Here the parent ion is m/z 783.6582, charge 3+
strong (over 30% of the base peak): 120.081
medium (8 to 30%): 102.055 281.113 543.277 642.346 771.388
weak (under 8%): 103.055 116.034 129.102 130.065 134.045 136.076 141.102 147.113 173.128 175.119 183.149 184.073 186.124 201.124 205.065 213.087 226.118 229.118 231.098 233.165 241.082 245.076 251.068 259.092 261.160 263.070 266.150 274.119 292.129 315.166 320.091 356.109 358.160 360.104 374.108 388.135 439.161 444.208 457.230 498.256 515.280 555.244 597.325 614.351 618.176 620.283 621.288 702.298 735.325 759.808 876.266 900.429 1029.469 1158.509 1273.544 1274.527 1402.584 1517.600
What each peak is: 102.055 imm E, 116.034 y1-18, 120.081 imm F, 134.045 y1, 173.128 SL-28 internal, 186.124 b1, 201.124 SL internal, 205.065 M(ox)G internal, 229.118 EV internal, 231.098 EE-28 internal, 233.165 LF-28 internal, 241.082 EE-18 internal, 245.076 ED internal, 259.092 EE internal, 261.160 LF internal, 263.070 DM(ox) internal, 274.119 GFS-18 internal, 281.113 y2, 292.129 GFS internal, 315.166 b2, 320.091 DM(ox)G internal, 358.160 EEV internal, 360.104 DED internal, 388.135 EEE internal, 439.161 M(ox)GFS internal, 444.208 b3, 457.230 EEVV internal, 515.280 a4, 543.277 b4, 614.351 a5, 642.346 b5, 771.388 b6, 900.429 b7, 1029.469 b8, 1158.509 b9, 1273.544 b10, 1402.584 b11, 1517.600 b12
Best candidate: (cam)-KEEVVEEEEDEDM(ox)GFSLFD
Confidence: likely
Could also be: KE(cam)EVVEEEEDEDM(ox)GFSLFD - unlikely

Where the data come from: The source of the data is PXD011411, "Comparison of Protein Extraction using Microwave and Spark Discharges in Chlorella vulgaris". Organism(s): Chlorella vulgaris. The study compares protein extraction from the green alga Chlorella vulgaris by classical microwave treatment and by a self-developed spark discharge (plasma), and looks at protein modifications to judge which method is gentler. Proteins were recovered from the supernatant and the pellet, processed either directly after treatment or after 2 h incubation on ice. The protein sample was treated with trypsin for digestion. Instrument used: Q Exactive. Fragmentation used: HCD.